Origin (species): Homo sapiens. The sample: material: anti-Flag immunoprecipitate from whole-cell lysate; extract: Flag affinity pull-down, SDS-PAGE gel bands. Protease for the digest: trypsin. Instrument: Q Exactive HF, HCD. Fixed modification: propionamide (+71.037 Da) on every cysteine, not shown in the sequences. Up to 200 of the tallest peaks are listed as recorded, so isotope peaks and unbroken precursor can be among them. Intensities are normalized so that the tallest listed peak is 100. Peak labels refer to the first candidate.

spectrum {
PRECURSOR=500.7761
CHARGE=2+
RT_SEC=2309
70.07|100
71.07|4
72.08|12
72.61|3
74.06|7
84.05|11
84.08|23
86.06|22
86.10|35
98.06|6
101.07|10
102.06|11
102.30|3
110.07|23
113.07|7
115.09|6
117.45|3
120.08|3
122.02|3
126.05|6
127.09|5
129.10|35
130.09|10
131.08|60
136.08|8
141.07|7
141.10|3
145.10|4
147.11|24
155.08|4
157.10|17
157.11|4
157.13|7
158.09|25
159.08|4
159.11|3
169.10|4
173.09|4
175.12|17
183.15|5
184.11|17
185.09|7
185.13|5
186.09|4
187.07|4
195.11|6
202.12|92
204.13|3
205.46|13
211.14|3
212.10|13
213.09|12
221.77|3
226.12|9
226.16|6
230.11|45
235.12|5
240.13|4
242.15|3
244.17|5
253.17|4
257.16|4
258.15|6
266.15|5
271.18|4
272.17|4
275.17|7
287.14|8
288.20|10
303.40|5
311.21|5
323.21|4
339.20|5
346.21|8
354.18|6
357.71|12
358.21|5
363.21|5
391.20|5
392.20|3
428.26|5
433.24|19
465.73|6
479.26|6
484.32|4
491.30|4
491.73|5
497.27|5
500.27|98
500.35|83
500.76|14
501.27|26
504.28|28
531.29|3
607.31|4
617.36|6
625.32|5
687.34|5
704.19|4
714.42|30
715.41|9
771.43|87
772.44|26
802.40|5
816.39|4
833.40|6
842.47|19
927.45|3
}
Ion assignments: 175.12 y1 | 288.20 y2 | 504.28 y4 | 714.42 y6 | 357.71 y6^2+ | 842.47 y7 | 159.08 b2 | 287.14 b3 | 497.27 b5 | 157.11 y1-H2O | 158.09 y1-NH3 | 271.18 y2-NH3 | 141.07 b2-H2O | 479.26 b5-H2O | 74.06 a1 | 131.08 a2 | 339.20 internal QLP | 70.07 Imm-P | 84.05 Imm-E-H2O | 86.10 Imm-L/I | 101.07 Imm-Q | 102.06 Imm-E | 71.07 Imm-P isotope | 358.21 y6^2+ isotope
Peptide call: TGQLPESLR (more likely than not) / TGQPLESLR (less likely)
Measured neutral mass: 999.538 Da